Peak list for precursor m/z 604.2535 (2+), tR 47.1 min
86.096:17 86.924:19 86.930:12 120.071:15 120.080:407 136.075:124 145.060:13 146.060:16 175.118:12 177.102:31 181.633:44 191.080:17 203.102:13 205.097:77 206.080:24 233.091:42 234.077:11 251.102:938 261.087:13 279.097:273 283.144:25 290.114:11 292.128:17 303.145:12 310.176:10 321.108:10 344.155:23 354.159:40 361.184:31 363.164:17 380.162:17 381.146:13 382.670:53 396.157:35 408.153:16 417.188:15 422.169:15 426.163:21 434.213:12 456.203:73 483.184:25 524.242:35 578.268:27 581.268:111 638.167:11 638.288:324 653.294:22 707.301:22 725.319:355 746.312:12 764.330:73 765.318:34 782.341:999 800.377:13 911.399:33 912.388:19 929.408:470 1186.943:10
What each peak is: y3 +RGE at 361.184 | y4 +Y at 524.242 | y5 +G at 581.268 | y6 +G at 638.288 | y7 +S at 725.319 | y7^2+ at 363.164 | y8 +G at 782.341 | y9 +F at 929.408 | b2 +DY at 279.097 | b3 +F at 426.163 | b4 +G at 483.184 | y3-NH3 at 344.155 | y7-H2O^2+ at 354.159 | y8-H2O at 764.330 | y8-NH3 at 765.318 | y8-H2O^2+ at 382.670 | y9-H2O at 911.399 | y9-NH3 at 912.388 | y9-H2O^2+ at 456.203 | b2-H2O at 261.087 | b3-H2O at 408.153 | a2 at 251.102 | internal-GS at 145.060 | internal-FG-CO at 177.102 | internal-FG at 205.097 | internal-FGS at 292.128 | internal-GGYR at 434.213 | F immonium at 120.080 | Y immonium at 136.075
Peptide: DYFGSGGYRGE
Conf.: 99%
Elemental formula: C53H70N14O19; Precursor mass error: -1.4 ppm; Bonds covered: 7 of 10; Precursor neutral mass: 1206.492 Da; Stretches of unproven order: D1-Y2, R9-E11

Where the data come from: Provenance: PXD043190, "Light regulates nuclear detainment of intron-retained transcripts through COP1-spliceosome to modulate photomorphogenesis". Origin (species): Arabidopsis thaliana. Sample conditions: genotype: DCS2 overexpression (YFP tag); treatment: immunoprecipitation bait DCS2 (YFP tag). Proteins were digested with trypsin. Spectra were recorded on Orbitrap Fusion using HCD fragmentation.